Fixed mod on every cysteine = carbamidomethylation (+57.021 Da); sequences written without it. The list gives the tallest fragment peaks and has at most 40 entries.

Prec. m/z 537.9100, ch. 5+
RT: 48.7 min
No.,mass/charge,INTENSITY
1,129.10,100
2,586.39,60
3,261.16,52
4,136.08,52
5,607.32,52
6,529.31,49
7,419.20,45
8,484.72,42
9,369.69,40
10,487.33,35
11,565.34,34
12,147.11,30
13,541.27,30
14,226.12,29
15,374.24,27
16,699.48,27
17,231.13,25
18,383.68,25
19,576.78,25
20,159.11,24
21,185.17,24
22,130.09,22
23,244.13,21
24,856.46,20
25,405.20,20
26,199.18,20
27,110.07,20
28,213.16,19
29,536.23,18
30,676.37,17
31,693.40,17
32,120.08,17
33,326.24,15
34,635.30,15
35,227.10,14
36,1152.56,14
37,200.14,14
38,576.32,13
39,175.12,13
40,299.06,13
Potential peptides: {"GGQTREHAMLAKTAGVKHLIVLINK": "90%"}
Modifications: none
Chemical formula: C118H205N37O32S
Monoisotopic mass: 2684.5272 Da
Precursor error: -5.1 ppm
Matched intensity: 56%
Backbone bonds with an ion: 11 of 24
Observed mass: 2684.514 Da
Order taken from the database: G1-H7, K12-L19
Peak labels:
mz,ion
110.07,imm H
129.10,y1-H2O+
130.09,y1-NH3+
147.11,y1+
185.17,internal IV-CO
200.14,internal AK
213.16,internal IV
244.13,y2-NH3+
261.16,y2+
326.24,internal LIV
374.24,y3+
383.68,b7++
419.20,b8++
484.72,b9++
487.33,y4+
541.27,b10++
576.78,b11++
586.39,y5+
699.48,y6+
1152.56,b11+

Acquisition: The sample was obtained from Homo sapiens. Digest: trypsin. Ions fragmented via HCD.